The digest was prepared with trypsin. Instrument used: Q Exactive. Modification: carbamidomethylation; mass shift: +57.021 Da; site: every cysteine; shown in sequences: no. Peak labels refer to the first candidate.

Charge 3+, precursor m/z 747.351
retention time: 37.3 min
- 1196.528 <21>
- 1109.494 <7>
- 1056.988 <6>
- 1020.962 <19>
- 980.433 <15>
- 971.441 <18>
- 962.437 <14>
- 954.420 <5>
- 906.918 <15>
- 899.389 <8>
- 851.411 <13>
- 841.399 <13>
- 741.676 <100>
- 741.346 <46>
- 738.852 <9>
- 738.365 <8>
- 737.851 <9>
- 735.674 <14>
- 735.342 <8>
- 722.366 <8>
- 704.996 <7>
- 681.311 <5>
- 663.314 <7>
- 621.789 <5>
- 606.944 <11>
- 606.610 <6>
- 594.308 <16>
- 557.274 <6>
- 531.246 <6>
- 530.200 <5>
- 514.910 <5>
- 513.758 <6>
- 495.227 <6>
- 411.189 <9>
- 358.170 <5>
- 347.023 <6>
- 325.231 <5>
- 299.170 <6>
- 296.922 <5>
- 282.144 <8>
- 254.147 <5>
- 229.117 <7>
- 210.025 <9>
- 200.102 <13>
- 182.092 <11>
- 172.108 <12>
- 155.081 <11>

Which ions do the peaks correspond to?
741.676 p-NH3+++, 741.346 p-H2O+++, 1196.528 y11, 1020.962 y18++, 971.441 y17++, 594.308 y6, 906.918 y16++, 962.437 y9-H2O, 200.102 b2, 841.399 y15++, 851.411 y8, 172.108 a2, 182.092 b2-H2O, 411.189 b4-NH3, 722.366 y7, 282.144 b3-NH3, 899.389 b8-NH3, 1109.494 y10, 229.117 VE internal, 513.758 b9-H2O++, 557.274 b10-H2O++, 299.170 b3, 621.789 b11-H2O++, 954.420 b17++, 358.170 KND internal

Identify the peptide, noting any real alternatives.
1) QAVEMKNDKSEEEQSSSSVK (prob. 0.99)

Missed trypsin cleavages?
2, after K6 and K9.